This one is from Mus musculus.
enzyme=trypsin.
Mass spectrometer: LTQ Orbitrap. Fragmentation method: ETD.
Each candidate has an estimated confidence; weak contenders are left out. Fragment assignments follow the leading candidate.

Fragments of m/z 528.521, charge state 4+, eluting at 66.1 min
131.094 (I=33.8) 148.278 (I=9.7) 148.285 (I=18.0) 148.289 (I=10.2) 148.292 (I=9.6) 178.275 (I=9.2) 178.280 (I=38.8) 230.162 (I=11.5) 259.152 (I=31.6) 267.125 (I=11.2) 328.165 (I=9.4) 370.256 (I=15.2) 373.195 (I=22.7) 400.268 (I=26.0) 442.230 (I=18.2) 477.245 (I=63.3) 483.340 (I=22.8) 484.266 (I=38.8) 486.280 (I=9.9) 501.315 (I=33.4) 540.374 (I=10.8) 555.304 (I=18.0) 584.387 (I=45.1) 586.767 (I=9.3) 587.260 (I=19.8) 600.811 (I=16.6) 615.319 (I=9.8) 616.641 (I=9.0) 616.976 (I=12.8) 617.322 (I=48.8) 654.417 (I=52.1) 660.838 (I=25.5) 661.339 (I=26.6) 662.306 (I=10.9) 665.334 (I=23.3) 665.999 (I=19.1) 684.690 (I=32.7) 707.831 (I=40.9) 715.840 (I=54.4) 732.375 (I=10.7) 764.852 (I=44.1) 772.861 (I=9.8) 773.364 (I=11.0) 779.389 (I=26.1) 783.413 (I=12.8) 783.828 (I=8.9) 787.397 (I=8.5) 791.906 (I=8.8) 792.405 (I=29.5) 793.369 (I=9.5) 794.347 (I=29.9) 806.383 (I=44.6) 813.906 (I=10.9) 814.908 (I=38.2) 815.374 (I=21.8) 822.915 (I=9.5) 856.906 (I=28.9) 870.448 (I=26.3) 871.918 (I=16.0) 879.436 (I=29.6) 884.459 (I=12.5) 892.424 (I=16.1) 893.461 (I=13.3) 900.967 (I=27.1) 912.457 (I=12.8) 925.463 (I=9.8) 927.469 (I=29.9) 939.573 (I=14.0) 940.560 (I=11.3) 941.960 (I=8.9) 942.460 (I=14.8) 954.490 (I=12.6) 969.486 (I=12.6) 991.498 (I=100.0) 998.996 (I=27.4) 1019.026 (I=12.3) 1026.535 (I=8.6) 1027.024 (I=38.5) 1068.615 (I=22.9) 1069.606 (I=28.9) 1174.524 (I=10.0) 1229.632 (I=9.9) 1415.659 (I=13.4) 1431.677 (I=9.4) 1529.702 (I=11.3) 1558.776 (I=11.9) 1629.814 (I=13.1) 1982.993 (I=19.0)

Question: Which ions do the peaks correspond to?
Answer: 131.094 = z1 +K; 230.162 = z2 +V; 400.268 = z4 +AV; 501.315 = z5 +T; 792.405 = z8 +SGM(ox); 879.436 = z9 +S; 600.811 = z12^2 +ALH; 665.334 = z13^2 +E; 779.389 = z15^2 +EV; 814.908 = z16^2 +A; 328.165 = c2 +FY; 484.266 = c3 +R; 555.304 = c4 +A; 783.413 = c6 +EV; 912.457 = c7 +E; 617.322 = c10^2 +ALH; 660.838 = c11^2 +S; 806.383 = c14^2 +SGM(ox); 856.906 = c15^2 +T; 892.424 = c16^2 +A; 941.960 = c17^2 +V; 991.498 = c18^2 +V; 1558.776 = z15+H; 1629.814 = z16+H; 661.339 = c11^2 isotope; 942.460 = c17^2 isotope

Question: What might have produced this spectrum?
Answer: FYRAEVEALHSSGM(ox)TAVVK 0.99

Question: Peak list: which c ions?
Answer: c2, c3, c4, c6, c7, c10, c11, c14, c15, c16, c17 and c18.

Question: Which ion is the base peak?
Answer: What appears at m/z 991.498 is c18^2, namely the first 18 residues (FYRAEVEALHSSGMTAVV), charge 2+.